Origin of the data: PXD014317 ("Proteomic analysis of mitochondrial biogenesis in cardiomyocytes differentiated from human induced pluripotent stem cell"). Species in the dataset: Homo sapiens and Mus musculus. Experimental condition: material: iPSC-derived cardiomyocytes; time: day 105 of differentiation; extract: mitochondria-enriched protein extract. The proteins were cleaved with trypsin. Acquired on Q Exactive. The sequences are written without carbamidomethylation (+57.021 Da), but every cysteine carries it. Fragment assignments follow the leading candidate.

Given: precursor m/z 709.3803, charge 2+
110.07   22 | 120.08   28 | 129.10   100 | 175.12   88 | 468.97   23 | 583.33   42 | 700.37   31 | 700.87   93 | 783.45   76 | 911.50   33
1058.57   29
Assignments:
175.12: y1 +R
583.33: y5
783.45: y7 +TV
911.50: y8 +Q
1058.57: y9 +F
700.37: precursor-H2O++
700.87: precursor-NH3++
110.07: immonium H
120.08: immonium F
First choice: KGSSFQTVSALHR, 90%
Molecular formula: C61H100N20O19 | Monoisotopic mass: 1416.7474 Da | Error: -0.9 ppm | Intensity explained: 78% | Bonds covered: 5 of 12 | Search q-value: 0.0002 | Residues the ladder does not order: K1-S4, T7-V8, S9-H12